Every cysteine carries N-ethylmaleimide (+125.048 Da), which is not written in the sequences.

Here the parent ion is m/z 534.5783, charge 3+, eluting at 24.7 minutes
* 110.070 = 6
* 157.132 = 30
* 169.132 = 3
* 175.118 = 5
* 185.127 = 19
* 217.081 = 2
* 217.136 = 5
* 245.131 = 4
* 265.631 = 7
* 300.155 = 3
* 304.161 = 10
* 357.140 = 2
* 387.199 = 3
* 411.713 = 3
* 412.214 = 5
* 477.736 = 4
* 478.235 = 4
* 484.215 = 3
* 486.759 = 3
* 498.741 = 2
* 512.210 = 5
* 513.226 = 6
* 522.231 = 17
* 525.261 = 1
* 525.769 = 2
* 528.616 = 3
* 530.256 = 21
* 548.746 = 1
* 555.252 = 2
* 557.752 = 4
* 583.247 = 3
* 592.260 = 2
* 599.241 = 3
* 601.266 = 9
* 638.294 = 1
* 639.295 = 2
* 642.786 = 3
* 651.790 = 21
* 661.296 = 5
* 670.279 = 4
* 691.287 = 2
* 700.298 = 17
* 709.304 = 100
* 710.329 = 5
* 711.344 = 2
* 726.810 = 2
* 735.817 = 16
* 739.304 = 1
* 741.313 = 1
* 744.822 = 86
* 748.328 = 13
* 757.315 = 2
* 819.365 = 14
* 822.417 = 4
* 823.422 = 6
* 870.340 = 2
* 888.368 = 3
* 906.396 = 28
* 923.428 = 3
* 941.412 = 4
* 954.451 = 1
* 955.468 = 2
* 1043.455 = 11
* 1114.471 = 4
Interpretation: LADTSAHSASMPEER
Est. probability: 0.99
Close rivals: nothing close
Mods: none | Chemical formula: C64H104N20O26S | Calculated monoisotopic mass: 1600.7151 Da | Precursor mass error: -1.3 ppm | Intensity explained: 81% | Bond coverage: 13 of 14 | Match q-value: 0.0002 | Order not shown by the fragments: P12-E13
Fragment annotation: 110.070: H immonium, 157.132: a2, 175.118: y1, 185.127: b2, 217.081: DT internal, 265.631: y4++, 300.155: b3, 304.161: y2, 513.226: y4-NH3, 522.231: y9++, 530.256: y4, 548.746: y10-H2O++, 557.752: y10++, 592.260: y11-H2O++, 601.266: y11++, 642.786: y12-H2O++, 651.790: y12++, 661.296: y5, 700.298: y13-H2O++, 709.304: y13++, 735.817: y14-H2O++, 744.822: y14++, 748.328: y6, 819.365: y7, 906.396: y8, 923.428: b10-H2O, 1043.455: y9

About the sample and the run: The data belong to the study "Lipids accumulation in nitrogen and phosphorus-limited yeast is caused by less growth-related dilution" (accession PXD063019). The study covers Yarrowia lipolytica and Rhodotorula toruloides. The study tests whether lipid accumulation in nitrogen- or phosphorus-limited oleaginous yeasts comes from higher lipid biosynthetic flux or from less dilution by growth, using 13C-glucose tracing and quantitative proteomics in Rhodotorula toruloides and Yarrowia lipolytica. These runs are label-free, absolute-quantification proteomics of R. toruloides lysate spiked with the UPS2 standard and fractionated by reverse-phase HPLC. The sample: strain: IFO0880; material: cells; method: label-free data-dependent acquisition, Orbitrap Fusion Lumos. The sample was digested using trypsin. MS2 fragmentation method: HCD.